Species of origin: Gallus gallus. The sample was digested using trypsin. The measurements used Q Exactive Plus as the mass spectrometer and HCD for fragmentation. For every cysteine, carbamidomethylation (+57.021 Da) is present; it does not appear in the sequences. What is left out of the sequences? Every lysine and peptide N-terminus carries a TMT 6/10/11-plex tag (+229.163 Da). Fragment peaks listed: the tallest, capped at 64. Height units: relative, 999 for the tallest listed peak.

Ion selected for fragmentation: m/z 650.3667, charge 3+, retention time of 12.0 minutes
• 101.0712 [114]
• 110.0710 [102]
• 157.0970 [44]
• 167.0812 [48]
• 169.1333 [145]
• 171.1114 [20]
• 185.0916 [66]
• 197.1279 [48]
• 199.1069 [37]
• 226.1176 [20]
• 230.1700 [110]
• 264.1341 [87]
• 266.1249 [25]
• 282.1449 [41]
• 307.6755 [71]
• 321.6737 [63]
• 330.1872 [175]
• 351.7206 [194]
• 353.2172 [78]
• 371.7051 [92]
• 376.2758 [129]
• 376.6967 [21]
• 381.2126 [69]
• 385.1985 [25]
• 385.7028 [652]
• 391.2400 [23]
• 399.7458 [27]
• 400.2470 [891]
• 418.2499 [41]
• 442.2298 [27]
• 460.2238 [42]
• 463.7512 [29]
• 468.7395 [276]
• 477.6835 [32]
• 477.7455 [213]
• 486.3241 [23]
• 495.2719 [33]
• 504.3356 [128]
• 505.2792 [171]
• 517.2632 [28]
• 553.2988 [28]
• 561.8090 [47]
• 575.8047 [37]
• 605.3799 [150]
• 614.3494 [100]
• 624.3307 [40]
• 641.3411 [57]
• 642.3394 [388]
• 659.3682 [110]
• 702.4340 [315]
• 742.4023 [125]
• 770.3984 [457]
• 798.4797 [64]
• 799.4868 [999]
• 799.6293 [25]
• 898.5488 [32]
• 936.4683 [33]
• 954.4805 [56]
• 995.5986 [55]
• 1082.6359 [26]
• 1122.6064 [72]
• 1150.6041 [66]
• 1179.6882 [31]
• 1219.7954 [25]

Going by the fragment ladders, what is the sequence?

The precursor at m/z 650.3667 with charge 3+ has a neutral mass of 1948.078 Da.

Here is the y series, read from the C-terminus and starting from water plus a proton (19.018):
y1 376.2758: +357.2580 = K(+229.16)
y2 504.3356: +128.0598 = Q
y3 605.3799: +101.0443 = T
y4 702.4340: +97.0541 = P
y5 799.4868: +97.0528 = P
y6 898.5488: +99.0620 = V
y7 995.5986: +97.0498 = P
y8 1082.6359: +87.0373 = S
y9 1179.6882: +97.0523 = P
From the last y ion to the whole peptide (MH+): 769.40 = a gap, left open

In the b series, reading runs from the N-terminus and begins at a proton (1.007):
b2 418.2499: +417.2426 = perhaps G + M, or S + T, after taking off the terminal +229.16 (order unknown)
b3 505.2792: +87.0293 = S
b4 642.3394: +137.0602 = H
b5 770.3984: +128.0590 = Q
b7 954.4805: +184.0821 = perhaps P + S (order unknown)
b9 1150.6041: +196.1236 = perhaps P + V (order unknown)

What the steps support is <gap 417.2426>SHQPSPVPPTQK; they leave the rest open.

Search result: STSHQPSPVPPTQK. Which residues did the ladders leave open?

Gap 417.2426 -> (+229.16)-ST (417.243)
Its calculated mass is 1948.078 Da, and the precursor gives 1948.078.

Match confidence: 99%
Explained peaks: {"101.0712": "immonium Q", "110.0710": "immonium H", "157.0970": "internal PS-CO", "167.0812": "internal PS-H2O", "169.1333": "internal PV-CO", "171.1114": "internal PT-CO", "185.0916": "internal PS", "197.1279": "internal PV", "199.1069": "internal PT", "226.1176": "internal QP", "230.1700": "whole tag", "264.1341": "internal PSP-H2O", "266.1249": "internal HQ", "282.1449": "internal PSP", "321.6737": "b4 2+", "351.7206": "y4 2+", "376.2758": "y1", "376.6967": "b5-H2O 2+", "381.2126": "internal PSPV", "385.7028": "b5 2+", "391.2400": "y5-H2O 2+", "400.2470": "y5 2+", "418.2499": "b2", "468.7395": "b7-H2O 2+", "477.7455": "b7 2+", "486.3241": "y2-H2O", "504.3356": "y2", "505.2792": "b3", "517.2632": "b8-H2O 2+", "575.8047": "b9 2+", "605.3799": "y3", "614.3494": "a4", "624.3307": "b10 2+", "642.3394": "b4", "702.4340": "y4", "742.4023": "a5", "770.3984": "b5", "799.4868": "y5", "898.5488": "y6", "936.4683": "b7-H2O", "954.4805": "b7", "995.5986": "y7", "1082.6359": "y8", "1122.6064": "a9", "1150.6041": "b9", "1179.6882": "y9"}